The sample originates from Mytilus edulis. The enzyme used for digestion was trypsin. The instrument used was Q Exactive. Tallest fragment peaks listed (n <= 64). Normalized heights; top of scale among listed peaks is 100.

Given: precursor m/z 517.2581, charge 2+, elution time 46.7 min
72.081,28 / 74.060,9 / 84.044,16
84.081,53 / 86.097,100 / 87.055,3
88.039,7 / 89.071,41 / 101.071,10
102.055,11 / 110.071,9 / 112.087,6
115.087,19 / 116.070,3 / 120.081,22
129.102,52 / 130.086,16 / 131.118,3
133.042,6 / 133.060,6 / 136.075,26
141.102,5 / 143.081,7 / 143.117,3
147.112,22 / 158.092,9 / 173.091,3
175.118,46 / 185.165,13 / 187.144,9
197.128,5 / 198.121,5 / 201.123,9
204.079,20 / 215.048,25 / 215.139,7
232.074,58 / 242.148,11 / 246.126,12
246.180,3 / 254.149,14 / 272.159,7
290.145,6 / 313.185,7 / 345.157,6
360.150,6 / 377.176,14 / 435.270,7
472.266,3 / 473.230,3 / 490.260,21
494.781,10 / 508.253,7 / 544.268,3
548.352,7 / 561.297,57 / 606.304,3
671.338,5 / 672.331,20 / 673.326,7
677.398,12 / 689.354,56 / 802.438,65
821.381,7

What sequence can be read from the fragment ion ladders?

The precursor appears at m/z 517.2581 with charge 2+; its neutral mass is 1032.502 Da.

y series read C-terminus first; origin at water plus a proton (19.018):
y1 175.118: +156.100 = R
y2 290.145: +115.027 = D
y3 377.176: +87.031 = S
y4 490.260: +113.084 = L/I
y5 561.297: +71.037 = A
y6 689.354: +128.057 = Q
y7 802.438: +113.084 = L/I
Step from the final y ion to the whole peptide (MH+): 231.07 = a mass that would fit A + C(+57.02)

From the N-terminus, the b series, with one proton (1.007) as its origin:
b2 232.074: +231.067 = a mass that would fit A + C(+57.02)
b3 345.157: +113.083 = L/I

Partial sequence: [231.067 Da]LQALSDR. Any L could be I.

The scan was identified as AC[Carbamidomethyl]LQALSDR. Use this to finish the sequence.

AC[Carbamidomethyl] accounts for the 231.067 gap (calc. 231.068).
Its calculated mass is 1032.502 Da, and the precursor gives 1032.502.

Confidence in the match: firm
Identified fragments: Q-NH3 immonium 84.04, L/I immonium 86.10, D immonium 88.04, Q immonium 101.07, R-NH3 immonium 112.09, C(cam) immonium 133.04, y1-NH3 158.09, y1 175.12, int. LS 201.12, a2 204.08, b2 232.07, int. LQ 242.15, int. ALS-H2O 254.15, int. ALS 272.16, y2 290.15, int. LQA 313.19, b3 345.16, y3-NH3 360.15, y3 377.18, y4-NH3 473.23, y4 490.26, precursor-H2O^2 508.25, y5-NH3 544.27, y5 561.30, y6-H2O 671.34, y6-NH3 672.33, y6 689.35, y7 802.44